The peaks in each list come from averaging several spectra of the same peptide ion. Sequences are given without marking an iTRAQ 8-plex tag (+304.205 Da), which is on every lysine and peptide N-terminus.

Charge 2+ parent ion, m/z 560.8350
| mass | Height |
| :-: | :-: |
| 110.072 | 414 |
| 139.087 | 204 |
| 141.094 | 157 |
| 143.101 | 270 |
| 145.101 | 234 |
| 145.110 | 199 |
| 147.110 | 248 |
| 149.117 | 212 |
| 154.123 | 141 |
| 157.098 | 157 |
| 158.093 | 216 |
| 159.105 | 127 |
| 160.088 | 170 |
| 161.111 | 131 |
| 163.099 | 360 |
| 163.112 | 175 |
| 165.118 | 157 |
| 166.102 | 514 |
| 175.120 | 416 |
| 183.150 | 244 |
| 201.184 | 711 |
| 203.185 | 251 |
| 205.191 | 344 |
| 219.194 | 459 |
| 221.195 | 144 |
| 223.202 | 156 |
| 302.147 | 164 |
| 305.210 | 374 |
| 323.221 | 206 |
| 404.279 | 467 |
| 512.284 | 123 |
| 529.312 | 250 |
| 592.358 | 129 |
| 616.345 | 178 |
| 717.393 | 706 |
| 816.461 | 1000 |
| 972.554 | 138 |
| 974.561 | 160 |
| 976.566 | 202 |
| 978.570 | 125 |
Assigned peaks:
ion	m/z
y7	717.393
b1	404.279
y1	175.120
tag ion	305.210
y5	529.312
y1-NH3	158.093
y6	616.345
y3-NH3	302.147
b3	592.358
y5-NH3	512.284
Best match: VTSPISGR (confident)
Modifications: only the fixed ones; Molecular formula: C41[13C]7H85N14[15N]O15; Intensity explained: 27%; Bonds covered: 4 of 7; Protein match: Multidrug efflux pump subunit AcrA (acrA, P0AE06); Species: Escherichia coli; Order taken from the database: P4-G7

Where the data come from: Sample: Escherichia coli. Fragmentation used: HCD.